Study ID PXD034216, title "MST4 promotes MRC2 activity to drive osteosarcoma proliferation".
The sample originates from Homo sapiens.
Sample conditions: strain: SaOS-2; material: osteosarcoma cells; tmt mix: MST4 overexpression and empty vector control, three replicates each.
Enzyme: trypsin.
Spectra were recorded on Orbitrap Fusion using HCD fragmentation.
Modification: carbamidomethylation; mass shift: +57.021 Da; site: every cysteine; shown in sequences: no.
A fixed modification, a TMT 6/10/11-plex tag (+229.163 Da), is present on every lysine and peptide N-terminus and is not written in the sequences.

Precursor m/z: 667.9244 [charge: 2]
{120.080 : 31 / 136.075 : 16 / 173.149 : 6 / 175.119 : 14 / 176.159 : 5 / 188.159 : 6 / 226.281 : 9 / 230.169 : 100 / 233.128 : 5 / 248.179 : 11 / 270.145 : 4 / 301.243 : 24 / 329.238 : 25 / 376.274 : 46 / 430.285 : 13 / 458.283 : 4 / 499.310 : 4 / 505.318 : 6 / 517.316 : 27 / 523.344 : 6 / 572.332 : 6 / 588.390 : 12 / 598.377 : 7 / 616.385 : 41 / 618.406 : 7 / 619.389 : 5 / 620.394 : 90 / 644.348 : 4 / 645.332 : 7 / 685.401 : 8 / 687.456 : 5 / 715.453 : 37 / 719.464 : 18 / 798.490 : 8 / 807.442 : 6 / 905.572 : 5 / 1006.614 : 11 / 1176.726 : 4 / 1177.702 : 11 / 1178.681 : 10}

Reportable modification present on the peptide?
Modifications to report: none.

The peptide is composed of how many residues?
Number of residues: 8.

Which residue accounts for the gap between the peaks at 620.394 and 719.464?
Between the peaks lies a gap of 99.070, matching valine (V), for which the residue mass is 99.068.

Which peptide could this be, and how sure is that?
VTSVVPFK
Conf.: almost certain
Other candidates: -

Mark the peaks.
F immonium 120.080; cleaved tag 230.169; a1 301.243; b1 329.238; y1 376.274; b2 430.285; b3-H2O 499.310; b3 517.316; y2 523.344; a4 588.390; b4-H2O 598.377; b4 616.385; y3 620.394; a5 687.456; b5 715.453; y4 719.464; y7 1006.614

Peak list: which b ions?
b1, b2, b3, b4 and b5.

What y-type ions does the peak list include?
y1, y2, y3, y4 and y7.